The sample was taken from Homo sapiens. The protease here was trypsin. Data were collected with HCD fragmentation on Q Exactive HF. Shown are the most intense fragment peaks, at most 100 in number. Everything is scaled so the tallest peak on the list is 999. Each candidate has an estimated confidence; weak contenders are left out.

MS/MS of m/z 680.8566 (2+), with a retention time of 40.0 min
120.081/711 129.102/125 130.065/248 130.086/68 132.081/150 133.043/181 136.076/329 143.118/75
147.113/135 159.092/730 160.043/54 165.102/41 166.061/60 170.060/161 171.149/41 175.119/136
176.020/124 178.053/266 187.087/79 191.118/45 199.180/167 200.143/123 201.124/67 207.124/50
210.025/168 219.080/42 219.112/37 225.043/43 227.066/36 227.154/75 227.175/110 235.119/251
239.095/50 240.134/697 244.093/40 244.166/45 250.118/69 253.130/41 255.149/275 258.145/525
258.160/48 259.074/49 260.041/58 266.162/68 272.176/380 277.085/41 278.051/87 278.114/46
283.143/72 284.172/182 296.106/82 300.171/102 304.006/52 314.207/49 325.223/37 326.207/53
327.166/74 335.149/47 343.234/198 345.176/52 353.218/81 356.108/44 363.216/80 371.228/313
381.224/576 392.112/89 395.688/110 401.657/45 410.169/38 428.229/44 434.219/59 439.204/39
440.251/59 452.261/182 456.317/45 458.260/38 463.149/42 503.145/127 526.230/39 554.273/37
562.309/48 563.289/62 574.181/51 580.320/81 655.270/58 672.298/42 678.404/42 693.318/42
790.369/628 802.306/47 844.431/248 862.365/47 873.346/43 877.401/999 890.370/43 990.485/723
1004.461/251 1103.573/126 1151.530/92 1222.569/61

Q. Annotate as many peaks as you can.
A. y1 +R = 175.12 | y2 +C[Carbamidomethyl] = 335.15 | y3 +V = 434.22 | y5 +C[Carbamidomethyl]V = 693.32 | y6 +P = 790.37 | y6^2+ = 395.69 | y7 +S = 877.40 | y7^2+ = 439.20 | y8 +I = 990.49 | y9 +I = 1103.57 | b3 +GSI = 258.15 | b4 +I = 371.23 | b3-18 = 240.13 | b4-18 = 353.22 | a4 = 343.23 | int. SII = 314.21 | C(cam) immonium = 133.04

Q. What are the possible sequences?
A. GSIIISPC[Carbamidomethyl]VVC[Carbamidomethyl]R
Confidence: very strong, 99%
Likely also present: WLQDEM[Oxidation]AFC[Carbamidomethyl]YTQAPHK [z=3] - y1 = 147.11 | y2 = 284.17 | b2 = 300.17 | y3 = 381.22 | b3 = 428.23 | y4 = 452.26 | y5 = 580.32 | b5 = 672.30 | y7 = 844.43 | b7 = 890.37 | y8 = 1004.46 | y9 = 1151.53 | y10 = 1222.57